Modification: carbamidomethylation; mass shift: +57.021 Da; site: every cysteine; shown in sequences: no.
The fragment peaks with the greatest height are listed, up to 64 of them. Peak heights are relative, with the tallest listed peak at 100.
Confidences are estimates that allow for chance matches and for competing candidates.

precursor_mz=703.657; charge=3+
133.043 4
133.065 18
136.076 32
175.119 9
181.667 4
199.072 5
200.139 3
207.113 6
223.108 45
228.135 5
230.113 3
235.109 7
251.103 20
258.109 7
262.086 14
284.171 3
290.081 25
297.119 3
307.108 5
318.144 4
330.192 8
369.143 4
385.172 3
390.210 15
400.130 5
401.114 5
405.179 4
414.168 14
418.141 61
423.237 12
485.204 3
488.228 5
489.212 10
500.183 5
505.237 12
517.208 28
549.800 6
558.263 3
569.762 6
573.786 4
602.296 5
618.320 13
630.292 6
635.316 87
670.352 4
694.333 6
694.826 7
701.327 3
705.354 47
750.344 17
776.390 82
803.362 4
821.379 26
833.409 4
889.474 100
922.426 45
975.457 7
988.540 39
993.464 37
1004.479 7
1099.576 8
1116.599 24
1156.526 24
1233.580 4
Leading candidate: AGEFVDEQTQGNYSDAIHK, very likely
Calculated monoisotopic mass: 2107.9447 Da
Share of listed intensity explained: 7%
Bond coverage: 8 of 18
Protein: Antitoxin Rv0909 (Rv0909, P9WJ07)
Position in protein: 25-43
Neutral mass: 2107.949 Da
Stretches of unproven order: A1-E3, D6-Q8, T9-Q10, G11-N12, S14-I17, H18-K19
What each peak is: immonium Y = 136.076 | a3 = 230.113 | b3 = 258.109 | y2 = 284.171 | b4 = 405.179 | y10-17^2 = 558.263 | y6 = 670.352 | y14^2 = 803.362 | y7 = 833.409 | y9 = 1004.479 | y11 = 1233.580
Apparently also in the isolation window: CEQVLASIDTNR, charge 2, m/z 703.34; its peaks: y1 = 175.119 | b2 = 290.081 | y3 = 390.210 | b3 = 418.141 | y4 = 505.237 | b4 = 517.208 | y5 = 618.320 | b5 = 630.292 | b6 = 701.327 | y6 = 705.354 | y7 = 776.390 | y8 = 889.474 | y9 = 988.540 | y10 = 1116.599

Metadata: The sample analysed here came from Mycobacterium tuberculosis H37Rv. Digestion: trypsin. Spectra from Orbitrap Eclipse.